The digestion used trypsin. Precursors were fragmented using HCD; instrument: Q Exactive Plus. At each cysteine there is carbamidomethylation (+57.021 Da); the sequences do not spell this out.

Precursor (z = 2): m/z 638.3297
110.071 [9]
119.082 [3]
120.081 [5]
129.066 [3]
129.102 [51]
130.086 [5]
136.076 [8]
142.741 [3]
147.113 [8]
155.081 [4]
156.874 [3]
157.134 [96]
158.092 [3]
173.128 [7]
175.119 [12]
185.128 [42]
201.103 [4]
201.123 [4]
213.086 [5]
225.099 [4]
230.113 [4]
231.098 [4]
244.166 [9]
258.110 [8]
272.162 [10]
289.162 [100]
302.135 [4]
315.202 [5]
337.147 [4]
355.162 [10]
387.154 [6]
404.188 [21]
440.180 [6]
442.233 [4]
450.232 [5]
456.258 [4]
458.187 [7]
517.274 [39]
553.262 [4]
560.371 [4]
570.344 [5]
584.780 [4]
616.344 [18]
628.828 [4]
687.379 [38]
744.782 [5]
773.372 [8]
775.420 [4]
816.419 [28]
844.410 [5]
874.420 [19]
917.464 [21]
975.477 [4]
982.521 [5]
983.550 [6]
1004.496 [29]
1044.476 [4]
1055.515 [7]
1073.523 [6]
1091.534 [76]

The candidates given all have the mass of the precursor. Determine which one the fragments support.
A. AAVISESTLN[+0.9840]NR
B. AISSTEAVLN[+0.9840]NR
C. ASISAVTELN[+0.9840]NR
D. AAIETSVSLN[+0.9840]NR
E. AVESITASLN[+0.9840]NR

The answer is B.

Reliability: probable
Fragment assignments: y2 (289.162); a2 (157.134); y10 (1091.534); b2 (185.128); y4 (517.274); y6 (687.379); y9 (1004.496); y7 (816.419); y3 (404.188); y8 (917.464); y5 (616.344); y1 (175.119); b3 (272.162); a3 (244.166); int. IS-CO (173.128); y10-H2O (1073.523); y8-H2O++ (450.232); int. TE-H2O (213.086); b5-H2O (442.233); int. TEA (302.135); int. IS (201.123); int. TE (231.098); y1-NH3 (158.092)